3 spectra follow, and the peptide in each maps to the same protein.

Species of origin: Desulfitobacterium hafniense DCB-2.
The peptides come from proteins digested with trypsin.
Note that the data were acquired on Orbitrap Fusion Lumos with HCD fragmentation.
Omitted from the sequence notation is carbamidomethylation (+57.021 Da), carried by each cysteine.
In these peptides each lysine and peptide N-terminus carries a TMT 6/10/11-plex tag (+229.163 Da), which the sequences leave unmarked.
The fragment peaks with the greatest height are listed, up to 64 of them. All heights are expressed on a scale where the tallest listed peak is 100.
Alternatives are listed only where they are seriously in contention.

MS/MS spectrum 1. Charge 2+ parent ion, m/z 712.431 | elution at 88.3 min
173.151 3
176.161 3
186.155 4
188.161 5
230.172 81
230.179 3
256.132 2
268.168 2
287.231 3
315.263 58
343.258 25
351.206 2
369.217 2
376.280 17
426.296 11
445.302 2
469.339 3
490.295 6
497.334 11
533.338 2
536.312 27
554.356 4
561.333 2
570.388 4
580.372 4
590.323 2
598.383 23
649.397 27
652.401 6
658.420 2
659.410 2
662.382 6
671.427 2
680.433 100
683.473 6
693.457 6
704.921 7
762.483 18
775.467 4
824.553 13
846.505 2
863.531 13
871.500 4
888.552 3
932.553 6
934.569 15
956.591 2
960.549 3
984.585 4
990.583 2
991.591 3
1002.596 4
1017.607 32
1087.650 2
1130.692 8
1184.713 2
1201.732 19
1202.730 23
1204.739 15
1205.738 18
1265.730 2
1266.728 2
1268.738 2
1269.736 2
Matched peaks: 376.28: y1, 536.31: y2, 649.40: y3, 762.48: y4, 863.53: y5, 934.57: y6, 343.26: b1, 490.30: b2, 561.33: b3, 662.38: b4, 775.47: b5, 888.55: b6, 846.51: y5-17, 1017.61: y7-64, 426.30: b2-64, 497.33: b3-64, 598.38: b4-64, 824.55: b6-64, 984.59: b7-64, 315.26: a1, 533.34: a3, 680.43: precursor-64^2, 230.17: whole tag
Call: IM[Oxidation]ATILCK (confidence 0.99)

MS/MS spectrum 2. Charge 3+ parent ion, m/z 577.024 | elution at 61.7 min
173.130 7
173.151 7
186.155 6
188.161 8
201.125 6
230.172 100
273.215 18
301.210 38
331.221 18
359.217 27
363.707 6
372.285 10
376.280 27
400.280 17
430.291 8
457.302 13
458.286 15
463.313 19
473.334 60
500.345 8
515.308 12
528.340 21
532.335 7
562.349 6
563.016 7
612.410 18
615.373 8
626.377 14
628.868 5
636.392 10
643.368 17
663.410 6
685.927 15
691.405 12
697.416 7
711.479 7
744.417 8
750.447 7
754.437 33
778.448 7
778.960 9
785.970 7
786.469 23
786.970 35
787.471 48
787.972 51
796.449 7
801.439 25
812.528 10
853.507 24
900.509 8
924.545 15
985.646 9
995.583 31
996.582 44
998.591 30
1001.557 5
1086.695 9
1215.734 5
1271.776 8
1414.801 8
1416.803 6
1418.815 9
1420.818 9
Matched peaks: 376.28: y1, 473.33: y2, 985.65: y7, 1086.70: y8, 1271.78: y10, 636.39: y10^2, 685.93: y11^2, 359.22: b1, 458.29: b2, 515.31: b3, 643.37: b4, 744.42: b5, 801.44: b6, 900.51: b7, 1001.56: b8, 628.87: b10^2, 612.41: y3-17, 711.48: y4-17, 812.53: y5-17, 331.22: a1, 430.29: a2, 615.37: a4, 230.17: whole tag
Call: Q[Deamidated]VGQTGVTVRPK (confidence 0.99)

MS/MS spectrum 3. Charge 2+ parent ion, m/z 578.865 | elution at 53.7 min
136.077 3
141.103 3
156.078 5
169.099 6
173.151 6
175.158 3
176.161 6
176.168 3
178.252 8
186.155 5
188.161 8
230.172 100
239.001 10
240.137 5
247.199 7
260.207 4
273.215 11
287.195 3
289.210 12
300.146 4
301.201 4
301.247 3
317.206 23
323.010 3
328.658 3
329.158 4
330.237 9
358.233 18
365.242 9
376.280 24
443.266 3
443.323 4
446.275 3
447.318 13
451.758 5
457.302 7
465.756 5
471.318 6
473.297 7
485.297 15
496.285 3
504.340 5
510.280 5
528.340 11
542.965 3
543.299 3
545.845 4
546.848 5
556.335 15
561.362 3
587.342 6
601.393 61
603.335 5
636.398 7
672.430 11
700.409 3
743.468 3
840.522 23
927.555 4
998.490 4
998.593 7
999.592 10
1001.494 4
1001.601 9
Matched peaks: 376.28: y1, 447.32: y2, 504.34: y3, 601.39: y4, 301.20: y4^2, 672.43: y5, 743.47: y6, 840.52: y7, 317.21: b1, 485.30: b3, 556.34: b4, 289.21: a1, 457.30: a3, 528.34: a4, 240.14: internal-PAA, 230.17: whole tag
Call: SPAAPGAK (confidence 0.99)

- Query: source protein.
  Electron transfer flavoprotein alpha/beta-subunit (Dhaf_2775, B8FX80).

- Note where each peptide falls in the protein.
  SPAAPGAK (74-81), IMATILCK (237-244), QVGQTGVTVRPK (350-361).

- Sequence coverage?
  7% of the protein: 28 of 428 residues.